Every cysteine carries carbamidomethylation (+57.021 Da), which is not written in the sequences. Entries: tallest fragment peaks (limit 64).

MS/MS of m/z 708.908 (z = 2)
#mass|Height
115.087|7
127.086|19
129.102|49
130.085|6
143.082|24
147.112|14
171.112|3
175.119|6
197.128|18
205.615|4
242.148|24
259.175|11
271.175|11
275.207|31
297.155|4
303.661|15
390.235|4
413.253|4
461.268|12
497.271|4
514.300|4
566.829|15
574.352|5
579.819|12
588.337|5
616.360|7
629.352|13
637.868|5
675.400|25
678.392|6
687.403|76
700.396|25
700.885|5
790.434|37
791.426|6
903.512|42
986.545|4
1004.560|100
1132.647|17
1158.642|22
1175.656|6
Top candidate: AAVK[Carbamyl]TIDTIADKK
Chance of being right: 0.90
Other candidates: none
Modified residues: carbamylation on K4; Formula: C61H109N17O21; Explained intensity: 71%; Bond coverage: 11 of 12
Assignments: {"115.087": "a2", "129.102": "y1-H2O", "130.085": "y1-NH3", "143.082": "b2", "147.112": "y1", "171.112": "AV internal", "242.148": "b3", "271.175": "VK[Carbamyl] internal", "275.207": "y2", "390.235": "y3", "413.253": "b4", "461.268": "y4", "497.271": "b5-NH3", "514.300": "b5", "574.352": "y5", "579.819": "y10-NH3^2", "588.337": "y10^2", "629.352": "y11-NH3^2", "637.868": "y11^2", "675.400": "y6", "700.396": "precursor-NH3^2", "790.434": "y7", "903.512": "y8", "986.545": "y9-H2O", "1004.560": "y9", "1158.642": "y10-NH3", "1175.656": "y10"}

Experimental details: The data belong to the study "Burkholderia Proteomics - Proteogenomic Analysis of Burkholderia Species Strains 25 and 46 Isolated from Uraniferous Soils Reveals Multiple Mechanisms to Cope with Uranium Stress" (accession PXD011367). In terms of species, the sample is from Burkholderia sp. H5.7(2011). Two Burkholderia strains isolated from uranium-contaminated soil were grown in microcosms with or without uranyl nitrate to study how they cope with uranium stress. Cell proteomes from treated and untreated cultures at day 1, the time of maximum uranium depletion, were compared by label-free shotgun proteomics alongside genome sequencing. Sample conditions: strain: SRS-46; genome: SAMN08567954; material: cells; treatment: uranyl nitrate; dose: 1000 µM uranium; time: 1 day; medium: 4 M medium with 0.04% yeast extract. Digested with trypsin. Tandem mass spectra were obtained on Q Exactive.